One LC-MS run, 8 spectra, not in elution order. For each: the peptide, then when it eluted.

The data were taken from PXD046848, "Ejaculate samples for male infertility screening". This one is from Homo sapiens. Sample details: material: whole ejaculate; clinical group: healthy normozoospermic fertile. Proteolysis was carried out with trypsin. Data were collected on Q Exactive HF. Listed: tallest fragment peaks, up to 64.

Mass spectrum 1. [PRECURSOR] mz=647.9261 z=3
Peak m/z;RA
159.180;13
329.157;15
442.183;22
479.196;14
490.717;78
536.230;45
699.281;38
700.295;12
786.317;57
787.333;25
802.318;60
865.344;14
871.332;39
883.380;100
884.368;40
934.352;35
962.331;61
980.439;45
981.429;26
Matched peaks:
479.196 y4
536.230 y5
699.281 y6
786.317 y7
883.380 y8
442.183 y8++
980.439 y9
490.717 y9++
329.157 b3
802.318 b7
962.331 b8
934.352 a8
Proposed peptide: N(+0.98)GRPC(+57.02)SEC(+57.02)PPSYGGSC(+57.02)R
Certainty: very likely
RT (min): 11.1

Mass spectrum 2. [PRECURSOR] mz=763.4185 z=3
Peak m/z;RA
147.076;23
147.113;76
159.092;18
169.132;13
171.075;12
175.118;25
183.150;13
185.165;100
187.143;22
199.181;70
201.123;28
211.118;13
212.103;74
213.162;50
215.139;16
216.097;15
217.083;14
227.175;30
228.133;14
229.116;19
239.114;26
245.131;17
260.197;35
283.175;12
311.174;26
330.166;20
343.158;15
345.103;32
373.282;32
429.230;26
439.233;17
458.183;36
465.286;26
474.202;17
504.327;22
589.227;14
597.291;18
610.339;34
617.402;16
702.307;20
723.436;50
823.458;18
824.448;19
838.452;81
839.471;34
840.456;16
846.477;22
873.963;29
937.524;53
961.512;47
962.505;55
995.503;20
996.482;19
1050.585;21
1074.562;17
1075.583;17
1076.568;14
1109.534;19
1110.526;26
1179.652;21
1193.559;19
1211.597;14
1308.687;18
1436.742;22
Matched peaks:
175.118 y1
610.339 y5
723.436 y6
838.452 y7
937.524 y8
1050.585 y9
1179.652 y10
1308.687 y11
1436.742 y12
873.963 y15++
213.162 b2
429.230 b4
185.165 a2
330.166 internal TDL
Proposed peptide: LVTDLPNVQEEIVN(+0.98)IHNALR
Certainty: near certain
RT (min): 55.6

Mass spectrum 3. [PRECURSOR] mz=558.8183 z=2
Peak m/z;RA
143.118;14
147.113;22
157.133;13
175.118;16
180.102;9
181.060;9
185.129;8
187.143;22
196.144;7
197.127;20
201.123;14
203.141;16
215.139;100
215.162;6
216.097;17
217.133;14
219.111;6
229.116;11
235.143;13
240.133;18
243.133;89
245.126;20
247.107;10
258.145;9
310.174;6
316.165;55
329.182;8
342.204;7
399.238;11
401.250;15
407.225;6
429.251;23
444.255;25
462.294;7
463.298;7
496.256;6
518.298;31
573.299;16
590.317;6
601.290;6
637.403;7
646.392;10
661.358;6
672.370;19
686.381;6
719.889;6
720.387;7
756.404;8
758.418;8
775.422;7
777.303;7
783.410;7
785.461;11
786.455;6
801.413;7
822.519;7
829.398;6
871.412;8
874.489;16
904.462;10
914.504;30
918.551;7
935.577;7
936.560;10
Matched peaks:
203.141 y2
518.298 y5
646.392 y6
775.422 y7
874.489 y8
243.133 b2
342.204 b3
914.504 b8
185.129 y2-H2O
758.418 y7-NH3
215.139 a2
316.165 internal PFA
429.251 internal PFAI
Proposed peptide: IEVEKPFAIA
Certainty: near certain
RT (min): 41.0

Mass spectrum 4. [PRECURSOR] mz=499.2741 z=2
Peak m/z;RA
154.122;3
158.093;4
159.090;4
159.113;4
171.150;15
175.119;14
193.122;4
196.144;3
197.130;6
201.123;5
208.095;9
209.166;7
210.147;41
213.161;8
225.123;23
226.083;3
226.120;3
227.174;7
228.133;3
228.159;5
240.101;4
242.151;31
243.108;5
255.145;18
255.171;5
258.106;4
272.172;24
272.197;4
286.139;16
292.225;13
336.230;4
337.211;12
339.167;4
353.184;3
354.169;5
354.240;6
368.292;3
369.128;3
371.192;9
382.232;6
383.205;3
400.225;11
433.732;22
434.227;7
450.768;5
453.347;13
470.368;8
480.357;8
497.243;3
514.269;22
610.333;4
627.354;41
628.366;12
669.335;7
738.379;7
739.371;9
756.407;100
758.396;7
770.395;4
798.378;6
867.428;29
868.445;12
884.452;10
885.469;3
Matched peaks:
175.119 y1
272.172 y2
400.225 y3
514.269 y4
627.354 y5
756.407 y6
884.452 y7
242.151 b2
371.192 b3
158.093 y1-NH3
255.145 y2-NH3
383.205 y3-NH3
497.243 y4-NH3
610.333 y5-NH3
738.379 y6-H2O
739.371 y6-NH3
867.428 y7-NH3
433.732 y7-H2O++
434.227 y7-NH3++
225.123 b2-NH3
353.184 b3-H2O
354.169 b3-NH3
226.120 internal QP
228.133 internal LN
243.108 internal NQ
258.106 internal QE
Proposed peptide: LQELNQPR
Certainty: near certain
RT (min): 59.7

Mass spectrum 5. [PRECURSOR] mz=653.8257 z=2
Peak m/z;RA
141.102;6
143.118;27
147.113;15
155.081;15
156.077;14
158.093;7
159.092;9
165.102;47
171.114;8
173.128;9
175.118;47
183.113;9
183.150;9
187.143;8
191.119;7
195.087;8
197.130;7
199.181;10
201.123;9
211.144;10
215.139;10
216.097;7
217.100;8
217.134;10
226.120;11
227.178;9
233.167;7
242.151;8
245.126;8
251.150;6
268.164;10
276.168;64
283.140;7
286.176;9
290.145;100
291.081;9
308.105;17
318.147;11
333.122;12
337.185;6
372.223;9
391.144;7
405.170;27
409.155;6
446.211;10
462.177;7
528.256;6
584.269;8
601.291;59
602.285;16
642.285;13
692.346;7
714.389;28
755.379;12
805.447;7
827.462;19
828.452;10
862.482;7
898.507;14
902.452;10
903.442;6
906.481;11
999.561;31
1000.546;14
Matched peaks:
175.118 y1
290.145 y2
405.170 y3
601.291 y5
714.389 y6
827.462 y7
898.507 y8
999.561 y9
308.105 b2
409.155 b3
158.093 y1-NH3
584.269 y5-NH3
391.144 b3-H2O
462.177 b4-H2O
268.164 internal TAL-H2O
286.176 internal TAL
333.122 internal C(+57.02)TA
Proposed peptide: FC(+57.02)TALLPVN(+0.98)DR
Certainty: near certain
RT (min): 42.9

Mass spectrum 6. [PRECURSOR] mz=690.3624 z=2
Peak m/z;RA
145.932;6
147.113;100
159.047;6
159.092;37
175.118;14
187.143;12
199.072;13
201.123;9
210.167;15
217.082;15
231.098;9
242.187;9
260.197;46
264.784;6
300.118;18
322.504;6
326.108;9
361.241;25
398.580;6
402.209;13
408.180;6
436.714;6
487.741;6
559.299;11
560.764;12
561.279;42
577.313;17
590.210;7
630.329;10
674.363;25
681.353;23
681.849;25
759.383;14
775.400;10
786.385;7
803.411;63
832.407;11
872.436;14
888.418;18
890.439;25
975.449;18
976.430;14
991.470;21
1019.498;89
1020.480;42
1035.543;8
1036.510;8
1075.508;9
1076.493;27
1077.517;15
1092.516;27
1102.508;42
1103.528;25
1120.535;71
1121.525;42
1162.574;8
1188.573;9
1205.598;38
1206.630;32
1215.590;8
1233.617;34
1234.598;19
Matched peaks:
147.113 y1
260.197 y2
361.241 y3
577.313 y5
561.279 b4
674.363 b5
803.411 b6
402.209 b6++
890.439 b7
1019.498 b8
1120.535 b9
560.764 b9++
1233.617 b10
242.187 y2-H2O
559.299 y5-H2O
1205.598 y10-H2O
786.385 b6-NH3
872.436 b7-H2O
436.714 b7-H2O++
1102.508 b9-H2O
1215.590 b10-H2O
681.353 precursor-H2O++
681.849 precursor-NH3++
199.072 internal ES-H2O
217.082 internal ES
231.098 internal ET
Proposed peptide: RFQELESETLK
Certainty: near certain
RT (min): 20.5

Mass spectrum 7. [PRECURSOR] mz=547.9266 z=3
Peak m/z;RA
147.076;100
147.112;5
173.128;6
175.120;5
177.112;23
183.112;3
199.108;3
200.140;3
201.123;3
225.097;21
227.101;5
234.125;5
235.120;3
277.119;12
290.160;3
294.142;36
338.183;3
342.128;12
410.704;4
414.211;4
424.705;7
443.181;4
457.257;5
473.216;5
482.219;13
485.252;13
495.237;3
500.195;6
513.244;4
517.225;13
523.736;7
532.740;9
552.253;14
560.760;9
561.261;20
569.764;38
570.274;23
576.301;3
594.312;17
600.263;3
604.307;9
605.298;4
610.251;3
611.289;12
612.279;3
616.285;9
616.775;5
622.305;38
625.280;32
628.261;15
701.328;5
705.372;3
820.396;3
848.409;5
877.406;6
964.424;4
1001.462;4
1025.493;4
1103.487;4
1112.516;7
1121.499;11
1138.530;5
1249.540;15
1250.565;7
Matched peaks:
147.076 y1
294.142 y2
225.097 b2
338.183 b3
485.252 b4
622.305 b5
848.409 b7
424.705 b7++
482.219 b8++
532.740 b9++
1121.499 b10
561.261 b10++
1249.540 b11
625.280 b11++
277.119 y2-NH3
234.125 b4-H2O++
604.307 b5-H2O
473.216 b8-H2O++
523.736 b9-H2O++
1103.487 b10-H2O
552.253 b10-H2O++
616.285 b11-H2O++
616.775 b11-NH3++
457.257 a4
594.312 a5
173.128 internal SL-CO
183.112 internal SL-H2O
199.108 internal PE-CO
201.123 internal SL
227.101 internal PE
235.120 internal HP
342.128 internal PED
500.195 internal PEDTG
Proposed peptide: HSLFHPEDTGQVFQ
Certainty: near certain
RT (min): 31.9

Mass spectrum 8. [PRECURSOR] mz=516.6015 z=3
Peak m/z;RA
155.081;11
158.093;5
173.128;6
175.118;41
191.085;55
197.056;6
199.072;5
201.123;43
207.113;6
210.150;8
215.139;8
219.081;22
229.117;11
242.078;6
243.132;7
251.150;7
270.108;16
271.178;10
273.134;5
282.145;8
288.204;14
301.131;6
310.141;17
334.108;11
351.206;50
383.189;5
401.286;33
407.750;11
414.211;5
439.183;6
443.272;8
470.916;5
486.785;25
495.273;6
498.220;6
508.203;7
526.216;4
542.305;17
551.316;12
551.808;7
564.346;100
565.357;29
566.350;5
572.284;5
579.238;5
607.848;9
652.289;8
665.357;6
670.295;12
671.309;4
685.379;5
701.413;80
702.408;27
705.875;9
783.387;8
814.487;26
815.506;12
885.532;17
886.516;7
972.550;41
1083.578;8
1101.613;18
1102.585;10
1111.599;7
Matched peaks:
175.118 y1
288.204 y2
401.286 y3
564.346 y4
701.413 y5
351.206 y5++
814.487 y6
407.750 y6++
885.532 y7
443.272 y7++
972.550 y8
486.785 y8++
1101.613 y9
551.316 y9++
607.848 y10++
665.357 y11++
219.081 b2
334.108 b3
158.093 y1-NH3
271.178 y2-NH3
1083.578 y9-H2O
542.305 y9-H2O++
155.081 b2-CH4SO
270.108 b3-CH4SO
783.387 b8-CH4SO
191.085 a2
201.123 internal DL-CO
215.139 internal LE-CO
229.117 internal DL
243.132 internal LE
251.150 internal LH
273.134 internal HY-CO
301.131 internal HY
414.211 internal LHY
Proposed peptide: M(+15.99)ADLESALHYILR
Certainty: near certain
RT (min): 61.4